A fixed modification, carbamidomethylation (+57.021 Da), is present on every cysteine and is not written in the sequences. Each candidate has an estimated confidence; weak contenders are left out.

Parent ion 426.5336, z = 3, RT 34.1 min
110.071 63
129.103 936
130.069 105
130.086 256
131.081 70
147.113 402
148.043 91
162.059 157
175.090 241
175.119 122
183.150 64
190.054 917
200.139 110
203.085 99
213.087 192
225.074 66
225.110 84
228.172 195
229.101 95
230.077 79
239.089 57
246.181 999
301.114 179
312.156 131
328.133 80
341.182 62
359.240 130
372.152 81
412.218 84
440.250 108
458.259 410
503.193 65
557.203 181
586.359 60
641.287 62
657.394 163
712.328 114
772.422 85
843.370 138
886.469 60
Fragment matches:
mz,ion
147.113,y1
246.181,y2
458.259,y4
586.359,y5
657.394,y6
772.422,y7
886.469,y8
190.054,b1
129.103,y1-H2O
130.086,y1-NH3
228.172,y2-H2O
440.250,y4-H2O
328.133,b3-CH4SO
557.203,b5-CH4SO
162.059,a1
175.090,int. MA-CO
200.139,int. AK
203.085,int. MA
213.087,int. PD
230.077,int. ND
301.114,int. AND
312.156,int. PDV
341.182,int. KPD
372.152,int. ANDA
412.218,int. DAKP
Candidate sequences:
#1 [+42.0106]-M[+15.9949]MANDAKPDVK (fairly high)
#2 [+42.0106]-MM[+15.9949]ANDAKPDVK (very low)
The doubt is over which residue is modified.
Mods: acetylation on the N-terminus and oxidation on M1
Calculated mass: 1276.5792 Da
Share of listed intensity explained: 83%
Bond coverage: 8 of 10
Protein: Transketolase-like protein 2 (TKTL2, Q9H0I9)
Protein's organism: Homo sapiens
Neutral mass: 1276.579 Da

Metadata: The biological material was derived from Homo sapiens. Proteolysis was carried out with trypsin. The data were collected using HCD fragmentation.